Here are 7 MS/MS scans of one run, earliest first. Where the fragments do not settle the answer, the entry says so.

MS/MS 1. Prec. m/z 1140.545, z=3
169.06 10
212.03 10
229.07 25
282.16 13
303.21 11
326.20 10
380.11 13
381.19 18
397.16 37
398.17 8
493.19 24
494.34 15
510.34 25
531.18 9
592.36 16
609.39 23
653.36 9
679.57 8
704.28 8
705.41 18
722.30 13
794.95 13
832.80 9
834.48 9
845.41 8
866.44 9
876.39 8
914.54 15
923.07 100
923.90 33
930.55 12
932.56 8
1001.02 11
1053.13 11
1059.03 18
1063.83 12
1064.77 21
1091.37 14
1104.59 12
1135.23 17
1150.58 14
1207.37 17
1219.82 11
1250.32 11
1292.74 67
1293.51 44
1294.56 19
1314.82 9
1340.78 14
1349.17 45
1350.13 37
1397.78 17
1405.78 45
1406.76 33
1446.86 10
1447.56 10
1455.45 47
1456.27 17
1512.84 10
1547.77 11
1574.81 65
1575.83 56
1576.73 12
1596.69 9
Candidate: NNPAIVIIGNNGQ[+0.9840]IHYDHQNDGASQALASCQR, unlikely, 25%; NNPAIVIIGNNGQIHYDHQNDGASQALASCQR at M+1, unlikely, 15%; NNPAIVIIGNN[+0.9840]GQIHYDHQNDGASQALASCQR, unlikely, 15%; NNPAIVIIGNNGQIHYDHQ[+0.9840]NDGASQALASCQR, unlikely, 15%
Annotation (best match): 1292.74 is y24++, 1455.45 is y27++ or b28-H2O++, 1405.78 is y26++, 397.16 is b4, 229.07 is b2, 510.34 is b5, 493.19 is y4, 609.39 is b6, 1064.77 is y30+++, 705.41 is b7-NH3 or y19+++, 1207.37 is y22++, 592.36 is b6-NH3, 1340.78 is y25-H2O++, 1150.58 is y21++, 1091.37 is y11, 722.30 is b7, 380.11 is b4-NH3, 1547.77 is y29++, 1001.02 is y18++, 303.21 is y2, 326.20 is b3, 212.03 is b2-NH3, 1446.86 is y27-H2O++, 1596.69 is y30++, 398.17 is b4 isotope, 704.28 is b7-H2O, 932.56 is y17++, 876.39 is y8

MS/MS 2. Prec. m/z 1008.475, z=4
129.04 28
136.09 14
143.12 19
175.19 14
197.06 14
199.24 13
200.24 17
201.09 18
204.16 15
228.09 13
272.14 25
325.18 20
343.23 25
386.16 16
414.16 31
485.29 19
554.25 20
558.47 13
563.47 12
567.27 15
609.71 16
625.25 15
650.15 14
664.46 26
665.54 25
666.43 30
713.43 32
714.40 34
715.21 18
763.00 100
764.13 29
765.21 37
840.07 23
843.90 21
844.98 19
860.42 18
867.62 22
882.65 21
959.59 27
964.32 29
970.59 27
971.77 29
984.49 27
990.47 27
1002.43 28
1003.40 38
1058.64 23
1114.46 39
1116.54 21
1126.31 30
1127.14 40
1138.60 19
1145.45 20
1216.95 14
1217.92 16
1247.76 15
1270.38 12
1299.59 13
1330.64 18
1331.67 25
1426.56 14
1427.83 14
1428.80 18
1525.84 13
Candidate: AAEAAASAYYNPGNPHNVYMPTSQPPPPPYYPPEDKK at M+1, probable, 90%
Monoisotopic mass: 4028.8680 Da; Explained intensity: 30%
Annotation: 763.00 is y13++, 714.40 is y12++, 713.43 is y6, 414.16 is b5, 129.04 is y1-H2O, 343.23 is b4, 272.14 is b3, 1116.54 is y19++, 554.25 is b7-H2O, 325.18 is b4-H2O, 485.29 is b6, 143.12 is b2, 1330.64 is y11, 625.25 is b8-H2O, 1427.83 is y12, 136.09 is immonium Y

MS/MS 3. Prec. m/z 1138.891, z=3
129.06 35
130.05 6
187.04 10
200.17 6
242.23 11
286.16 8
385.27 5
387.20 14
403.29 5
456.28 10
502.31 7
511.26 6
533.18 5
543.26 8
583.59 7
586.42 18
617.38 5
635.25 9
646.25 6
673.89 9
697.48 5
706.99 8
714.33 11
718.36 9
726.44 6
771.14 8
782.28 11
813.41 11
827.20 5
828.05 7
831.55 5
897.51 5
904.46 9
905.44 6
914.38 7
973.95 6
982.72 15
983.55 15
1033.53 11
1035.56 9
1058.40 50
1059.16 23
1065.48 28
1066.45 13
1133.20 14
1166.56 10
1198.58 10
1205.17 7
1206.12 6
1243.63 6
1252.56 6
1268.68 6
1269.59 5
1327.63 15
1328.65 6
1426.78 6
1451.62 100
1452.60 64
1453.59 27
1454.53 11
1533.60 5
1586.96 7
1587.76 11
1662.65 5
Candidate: LKPGDWSQQDIGTNLVEADNQAEWTDVQKK at M+1, likely, 65%; LKPGDWSQ[+0.9840]QDIGTNLVEADNQAEWTDVQKK, unlikely, 5%; LKPGDWSQQDIGTNLVEADN[+0.9840]QAEWTDVQKK, unlikely, 5%
Annotation (best match): 1058.40 is y28+++, 129.06 is y1-H2O, 1033.53 is y8, 714.33 is b13++, 242.23 is b2, 904.46 is y7, 635.25 is b11++, 718.36 is y6, 673.89 is y11++, 771.14 is b14++, 502.31 is y4, 1586.96 is y28++, 1426.78 is b13, 905.44 is y7 isotope, 511.26 is b5, 1268.68 is b11, 403.29 is y3, 1269.59 is b11 isotope, 831.55 is y14++, 617.38 is y5, 697.48 is b6, 385.27 is y3-H2O

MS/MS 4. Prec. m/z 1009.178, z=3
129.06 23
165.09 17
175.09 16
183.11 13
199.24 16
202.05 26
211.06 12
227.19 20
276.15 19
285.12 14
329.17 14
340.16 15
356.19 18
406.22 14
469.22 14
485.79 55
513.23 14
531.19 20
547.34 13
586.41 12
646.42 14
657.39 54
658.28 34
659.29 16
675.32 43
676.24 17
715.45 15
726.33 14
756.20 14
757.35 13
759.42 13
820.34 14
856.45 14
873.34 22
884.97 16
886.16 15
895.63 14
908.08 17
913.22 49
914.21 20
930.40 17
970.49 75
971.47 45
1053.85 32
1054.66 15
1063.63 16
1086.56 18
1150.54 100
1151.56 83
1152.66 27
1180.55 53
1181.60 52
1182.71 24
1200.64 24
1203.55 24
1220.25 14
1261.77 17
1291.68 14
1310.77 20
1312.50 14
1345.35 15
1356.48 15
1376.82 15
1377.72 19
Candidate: SNLDTEVTTAKESPEIEPLPFTLAHER at M+1, probable, 90%
Monoisotopic mass: 3023.5088 Da; Explained intensity: 31%; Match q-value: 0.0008
Annotation: 1150.54 is b21++, 970.49 is y8, 485.79 is y8++, 1180.55 is y10, 202.05 is b2, 1200.64 is b22++, 873.34 is y7, 531.19 is b5, 908.08 is b25+++, 175.09 is y1, 726.33 is y6, 513.23 is b5-H2O, 1291.68 is y11-H2O, 756.20 is y20+++, 759.42 is b7

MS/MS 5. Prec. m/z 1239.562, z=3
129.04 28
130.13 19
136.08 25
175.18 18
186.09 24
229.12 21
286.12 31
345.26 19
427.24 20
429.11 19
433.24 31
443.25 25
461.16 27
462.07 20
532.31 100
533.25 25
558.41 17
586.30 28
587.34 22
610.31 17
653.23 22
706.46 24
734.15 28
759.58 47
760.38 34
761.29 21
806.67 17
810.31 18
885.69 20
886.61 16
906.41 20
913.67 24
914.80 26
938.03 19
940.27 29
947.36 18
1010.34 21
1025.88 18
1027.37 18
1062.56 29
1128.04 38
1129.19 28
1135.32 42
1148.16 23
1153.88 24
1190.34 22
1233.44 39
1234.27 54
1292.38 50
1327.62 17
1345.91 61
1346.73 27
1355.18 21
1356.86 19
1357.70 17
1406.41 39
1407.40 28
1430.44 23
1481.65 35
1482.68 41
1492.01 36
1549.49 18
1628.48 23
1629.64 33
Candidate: AGGAGFGTDGDDQEAINEAISVKQEVTDMNYPSNKS at M+1, possible, 55%; AGGAGFGTDGDDQEAIN[+0.9840]EAISVKQEVTDMNYPSNKS, unlikely, 10%; AGGAGFGTDGDDQEAINEAISVKQ[+0.9840]EVTDMNYPSNKS, unlikely, 10%; AGGAGFGTDGDDQEAINEAISVKQEVTDMN[+0.9840]YPSNKS, unlikely, 5%
Annotation (best match): 532.31 is y5, 1482.68 is y27-H2O++, 1233.44 is precursor-H2O+++, 1492.01 is y27++, 286.12 is a5, 940.27 is y8, 734.15 is b9, 129.04 is b2, 461.16 is b6, 136.08 is immonium Y, 533.25 is y5 isotope, 443.25 is b6-H2O, 1153.88 is y32+++, 186.09 is b3, 1628.48 is y30++, 229.12 is a4, 906.41 is b11, 1549.49 is y28++

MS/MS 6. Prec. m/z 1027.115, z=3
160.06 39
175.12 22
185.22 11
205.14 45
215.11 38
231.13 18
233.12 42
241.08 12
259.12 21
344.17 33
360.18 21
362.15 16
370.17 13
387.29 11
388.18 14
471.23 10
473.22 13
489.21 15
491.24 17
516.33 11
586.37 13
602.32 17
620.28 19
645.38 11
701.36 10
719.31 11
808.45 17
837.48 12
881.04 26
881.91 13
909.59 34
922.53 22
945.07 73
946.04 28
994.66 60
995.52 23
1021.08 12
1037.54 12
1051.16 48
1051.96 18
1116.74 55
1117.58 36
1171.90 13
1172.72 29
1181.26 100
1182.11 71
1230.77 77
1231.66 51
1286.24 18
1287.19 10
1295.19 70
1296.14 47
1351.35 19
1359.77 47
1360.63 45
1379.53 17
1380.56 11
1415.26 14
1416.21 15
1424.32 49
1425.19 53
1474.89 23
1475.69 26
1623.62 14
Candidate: MTEEEVEMLVAGHEDSN[-17.0265]GCINYEELVR, unlikely, 35%
Annotation: 1181.26 is y21++, 1230.77 is y22++, 945.07 is y17++, 1295.19 is y23++, 994.66 is y18++, 1116.74 is y20++, 1424.32 is y25++, 1051.16 is y19++, 1359.77 is y24++, 205.14 is a2, 233.12 is b2, 215.11 is b2-H2O, 909.59 is y16++, 344.17 is b3-H2O, 881.04 is y15++, 1474.89 is y26++, 175.12 is y1, 922.53 is y7, 360.18 is b6++, 620.28 is b5, 1286.24 is y23-H2O++, 602.32 is b5-H2O, 491.24 is b4, 808.45 is y6, 1379.53 is y12, 362.15 is b3, 1415.26 is y25-H2O++, 1623.62 is y14, 370.17 is y3-NH3, 473.22 is b4-H2O, 1021.08 is precursor-H2O+++, 645.38 is y5, 387.29 is y3, 516.33 is y4, 1380.56 is y12 isotope, 719.31 is b6, 701.36 is b6-H2O or y19+++

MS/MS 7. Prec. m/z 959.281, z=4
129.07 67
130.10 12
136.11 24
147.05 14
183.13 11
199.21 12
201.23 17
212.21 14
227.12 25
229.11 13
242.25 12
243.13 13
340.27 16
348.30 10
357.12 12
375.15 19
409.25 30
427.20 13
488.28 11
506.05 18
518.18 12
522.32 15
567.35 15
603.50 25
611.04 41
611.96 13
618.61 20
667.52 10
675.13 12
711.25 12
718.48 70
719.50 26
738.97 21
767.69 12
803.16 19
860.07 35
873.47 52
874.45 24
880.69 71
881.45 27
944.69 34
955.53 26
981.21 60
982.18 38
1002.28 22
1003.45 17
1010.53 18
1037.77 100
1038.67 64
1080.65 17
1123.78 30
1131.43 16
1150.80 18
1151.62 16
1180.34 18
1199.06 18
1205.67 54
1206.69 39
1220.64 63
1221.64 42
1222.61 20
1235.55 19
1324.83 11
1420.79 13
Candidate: KIAELEMGLLHLQQNIEIPEISLPIHPMITNVAK at M+1, probable, 90%
Monoisotopic mass: 3832.0995 Da; Explained intensity: 49%
Annotation: 1037.77 is b18++, 880.69 is y16++, 129.07 is y1-H2O, 1220.64 is y11, 981.21 is b17++, 873.47 is y8, 1221.64 is y11 isotope, 611.04 is y11++, 860.07 is b15++, 1123.78 is y10, 874.45 is y8 isotope, 738.97 is b13++, 618.61 is b11++, 1235.55 is b11, 803.16 is b14++, 1150.80 is b20++, 506.05 is y9++, 1010.53 is y9, 1080.65 is b10-H2O, 1131.43 is y30+++, 147.05 is y1, 1420.79 is y13, 242.25 is b2, 675.13 is b12++, 767.69 is b20+++ or y14++

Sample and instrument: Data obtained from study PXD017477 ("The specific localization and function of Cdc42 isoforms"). The biological material was derived from Homo sapiens. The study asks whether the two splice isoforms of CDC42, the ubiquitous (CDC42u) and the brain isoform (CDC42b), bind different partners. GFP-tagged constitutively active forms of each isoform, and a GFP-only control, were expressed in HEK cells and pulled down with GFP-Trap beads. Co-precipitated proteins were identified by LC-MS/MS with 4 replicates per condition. GFP-Trap pull-down from transfected HEK cell lysates, on-bead trypsin/LysC digestion, C18 StageTip desalting; nanoLC C18 50 cm, 100 min gradient, Orbitrap Fusion with HCD and ion-trap MS/MS; Sequest HT/Proteome Discoverer search results (.msf). Experimental condition: strain: HEK; material: cell lysate; extract: GFP-Trap immunoprecipitation, on-bead trypsin/LysC digest; time: 2 days after transfection. The digestion used trypsin. Spectra were recorded on Orbitrap Fusion using HCD fragmentation. The fragment scans are low resolution (about ±0.5 m/z).